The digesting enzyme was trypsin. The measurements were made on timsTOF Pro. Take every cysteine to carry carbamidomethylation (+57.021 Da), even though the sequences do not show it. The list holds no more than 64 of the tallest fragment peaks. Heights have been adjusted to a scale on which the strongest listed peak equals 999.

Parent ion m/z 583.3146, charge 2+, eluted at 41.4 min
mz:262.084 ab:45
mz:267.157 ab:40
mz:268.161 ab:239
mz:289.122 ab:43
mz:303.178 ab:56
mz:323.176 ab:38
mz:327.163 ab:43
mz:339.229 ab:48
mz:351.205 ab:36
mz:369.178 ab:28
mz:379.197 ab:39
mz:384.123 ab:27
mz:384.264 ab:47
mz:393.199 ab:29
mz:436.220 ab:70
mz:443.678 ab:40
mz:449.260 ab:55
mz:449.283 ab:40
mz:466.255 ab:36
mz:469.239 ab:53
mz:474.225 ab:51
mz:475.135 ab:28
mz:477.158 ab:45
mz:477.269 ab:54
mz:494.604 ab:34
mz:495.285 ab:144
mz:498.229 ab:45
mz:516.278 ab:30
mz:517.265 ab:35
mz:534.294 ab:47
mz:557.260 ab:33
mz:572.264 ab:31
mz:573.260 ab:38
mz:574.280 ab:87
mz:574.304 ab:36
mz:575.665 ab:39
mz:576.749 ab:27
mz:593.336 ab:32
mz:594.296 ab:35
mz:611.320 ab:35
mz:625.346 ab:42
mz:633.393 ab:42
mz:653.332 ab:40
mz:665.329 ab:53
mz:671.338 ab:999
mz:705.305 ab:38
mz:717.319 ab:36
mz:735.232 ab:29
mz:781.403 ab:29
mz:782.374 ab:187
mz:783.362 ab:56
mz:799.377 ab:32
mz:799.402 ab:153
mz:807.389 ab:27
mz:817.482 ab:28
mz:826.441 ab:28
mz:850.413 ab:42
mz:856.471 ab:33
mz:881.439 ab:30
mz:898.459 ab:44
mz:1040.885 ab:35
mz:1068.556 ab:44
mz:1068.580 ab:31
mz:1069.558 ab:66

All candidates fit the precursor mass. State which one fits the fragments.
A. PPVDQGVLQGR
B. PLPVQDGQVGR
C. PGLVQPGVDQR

Candidate C. Totals of matched b and y ions: 2 for A, 1 for B and 9 for C.

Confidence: 0.99
Fragment matches:
y(6)	671.338
b(3)	268.161
y(7)-NH3	782.374
y(7)	799.402
b(5)	495.285
y(2)	303.178
b(5)-H2O	477.269
y(8)	898.459
y(6)-H2O++	327.163
y(6)-H2O	653.332
y(5)	574.304
y(4)	517.265
y(5)-NH3	557.260
y(10)	1068.580
y(8)-NH3	881.439
y(7)-H2O	781.403